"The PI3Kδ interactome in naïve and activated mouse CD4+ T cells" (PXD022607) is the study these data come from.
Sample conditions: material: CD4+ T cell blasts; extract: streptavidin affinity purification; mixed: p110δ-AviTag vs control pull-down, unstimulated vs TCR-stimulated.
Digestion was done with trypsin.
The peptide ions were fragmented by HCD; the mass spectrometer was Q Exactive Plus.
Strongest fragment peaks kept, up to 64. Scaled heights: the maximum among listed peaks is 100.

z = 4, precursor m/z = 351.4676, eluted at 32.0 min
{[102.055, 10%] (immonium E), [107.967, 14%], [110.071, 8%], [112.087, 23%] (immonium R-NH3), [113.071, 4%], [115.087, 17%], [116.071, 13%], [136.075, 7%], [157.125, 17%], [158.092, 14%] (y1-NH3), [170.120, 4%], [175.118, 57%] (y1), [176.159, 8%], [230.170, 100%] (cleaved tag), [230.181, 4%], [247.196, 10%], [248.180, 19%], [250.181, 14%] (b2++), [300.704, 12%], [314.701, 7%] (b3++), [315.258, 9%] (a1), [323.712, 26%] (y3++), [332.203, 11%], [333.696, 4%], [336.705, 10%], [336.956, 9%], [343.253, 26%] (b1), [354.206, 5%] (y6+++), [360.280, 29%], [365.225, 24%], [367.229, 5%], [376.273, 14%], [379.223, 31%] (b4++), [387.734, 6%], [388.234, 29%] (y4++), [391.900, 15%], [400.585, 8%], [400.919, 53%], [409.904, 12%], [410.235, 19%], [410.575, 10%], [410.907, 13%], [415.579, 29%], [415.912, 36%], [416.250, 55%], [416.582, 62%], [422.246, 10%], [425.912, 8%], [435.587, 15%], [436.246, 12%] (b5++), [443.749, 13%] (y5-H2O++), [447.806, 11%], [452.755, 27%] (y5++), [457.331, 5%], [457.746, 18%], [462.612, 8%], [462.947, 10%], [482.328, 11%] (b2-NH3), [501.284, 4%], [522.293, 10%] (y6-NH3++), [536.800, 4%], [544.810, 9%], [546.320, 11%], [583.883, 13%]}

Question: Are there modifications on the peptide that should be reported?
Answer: Yes, this peptide has a TMT 6/10/11-plex tag on the N-terminus and a TMT 6/10/11-plex tag on K6.

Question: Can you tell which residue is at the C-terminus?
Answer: It is arginine (R).

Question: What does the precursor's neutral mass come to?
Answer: 1401.841 Da, where the mass equals 4 times (m/z − 1.00728).

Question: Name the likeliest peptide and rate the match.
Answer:
  (+229.16)-LREENK(+229.16)R (prob. 99%)

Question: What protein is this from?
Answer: Protein NEDD1 (Nedd1, P33215), residues 649 to 655.

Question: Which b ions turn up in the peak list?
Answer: b1, b2, b3, b4 and b5.